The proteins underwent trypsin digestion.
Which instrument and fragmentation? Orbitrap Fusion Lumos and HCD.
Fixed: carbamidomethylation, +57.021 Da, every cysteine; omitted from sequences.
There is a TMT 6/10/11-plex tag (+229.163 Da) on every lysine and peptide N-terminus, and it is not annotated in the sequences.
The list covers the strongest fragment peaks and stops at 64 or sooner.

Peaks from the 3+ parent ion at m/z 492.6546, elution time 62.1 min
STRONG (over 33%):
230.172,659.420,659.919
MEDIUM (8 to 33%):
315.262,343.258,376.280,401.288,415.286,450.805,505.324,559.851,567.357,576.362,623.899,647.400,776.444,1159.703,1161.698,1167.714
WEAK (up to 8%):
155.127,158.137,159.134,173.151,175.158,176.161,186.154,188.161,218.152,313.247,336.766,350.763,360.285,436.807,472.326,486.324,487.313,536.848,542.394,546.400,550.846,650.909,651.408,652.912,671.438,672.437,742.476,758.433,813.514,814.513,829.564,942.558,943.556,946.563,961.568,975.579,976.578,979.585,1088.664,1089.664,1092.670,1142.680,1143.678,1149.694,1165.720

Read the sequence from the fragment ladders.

Neutral precursor mass: 1474.942 Da, from m/z 492.6546 at charge 3+.

y ions: C-terminus first, starting mass water plus a proton (19.018):
y1 376.280: +357.262 = K(+229.16)
y2 505.324: +129.044 = E
y3 576.362: +71.038 = A
y4 647.400: +71.038 = A
y5 776.444: +129.044 = E
MH+ exceeds the last y ion by 699.51, corresponding to a gap that may be K(+229.16) + L/I, after taking off the terminal +229.16 (this step gives no order)

With a proton (1.007) as the starting point, the b ladder from the N-terminus reads:
b1 343.258: +342.251 = L/I with the terminal +229.16
b3 829.564: +486.306 = a gap that may be E + K(+229.16) (this step gives no order)

Joining the ladders at b 343.258 and y 776.444: 357.25 = K(+229.16)

The matching peptide is LKEAAEK; 1474.933 Da is its calculated mass. The steps do not tell L from I, so the letters chosen there are not shown by the ladders.

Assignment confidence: almost certain
Assigned peaks:
230.172 → whole tag
415.286 → b3^2
376.280 → y1
647.400 → y4
576.362 → y3
567.357 → y6^2
343.258 → b1
505.324 → y2
450.805 → b4^2
776.444 → y5
315.262 → a1
550.846 → b6^2
486.324 → b5^2
350.763 → b2^2
487.313 → y2-H2O
758.433 → y5-H2O
829.564 → b3